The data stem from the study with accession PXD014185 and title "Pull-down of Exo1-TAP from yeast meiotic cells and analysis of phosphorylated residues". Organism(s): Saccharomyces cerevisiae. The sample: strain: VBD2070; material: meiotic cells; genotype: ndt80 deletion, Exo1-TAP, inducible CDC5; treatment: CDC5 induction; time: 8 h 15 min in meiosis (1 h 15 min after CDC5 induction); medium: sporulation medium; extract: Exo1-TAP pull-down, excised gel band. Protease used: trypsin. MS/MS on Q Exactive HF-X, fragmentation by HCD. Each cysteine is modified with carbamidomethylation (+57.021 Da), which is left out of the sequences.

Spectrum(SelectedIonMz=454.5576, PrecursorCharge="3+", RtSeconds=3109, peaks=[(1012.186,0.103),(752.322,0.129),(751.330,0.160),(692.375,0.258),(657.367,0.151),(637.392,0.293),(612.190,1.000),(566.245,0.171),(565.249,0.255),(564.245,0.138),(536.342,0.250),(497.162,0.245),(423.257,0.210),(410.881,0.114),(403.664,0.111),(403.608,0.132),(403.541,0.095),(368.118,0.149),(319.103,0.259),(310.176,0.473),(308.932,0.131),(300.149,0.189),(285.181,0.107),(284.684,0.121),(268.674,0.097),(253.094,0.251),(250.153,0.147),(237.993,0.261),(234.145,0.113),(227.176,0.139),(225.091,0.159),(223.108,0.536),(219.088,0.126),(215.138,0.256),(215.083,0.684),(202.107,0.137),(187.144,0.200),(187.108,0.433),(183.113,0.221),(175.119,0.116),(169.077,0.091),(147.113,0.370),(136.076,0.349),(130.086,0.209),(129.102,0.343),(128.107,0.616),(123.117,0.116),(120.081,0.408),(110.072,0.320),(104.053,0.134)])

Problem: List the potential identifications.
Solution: HDDEDITLLYK (near certain, 99%)

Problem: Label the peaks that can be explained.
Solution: 110.072 imm H | 129.102 y1-H2O | 130.086 y1-NH3 | 136.076 imm Y | 147.113 y1 | 253.094 b2 | 268.674 y4++ | 310.176 y2 | 368.118 b3 | 423.257 y3 | 497.162 b4 | 536.342 y4 | 612.190 b5 | 637.392 y5

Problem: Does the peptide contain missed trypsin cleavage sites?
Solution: None present.

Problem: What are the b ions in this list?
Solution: b2, b3, b4 and b5.

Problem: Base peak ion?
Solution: The ion at m/z 612.190 is b5, corresponding to the first 5 residues (HDDED), charge 1+.

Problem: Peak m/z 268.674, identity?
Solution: The peak at m/z 268.674 comes from y4++, that is, the last 4 residues (LLYK), charge 2+.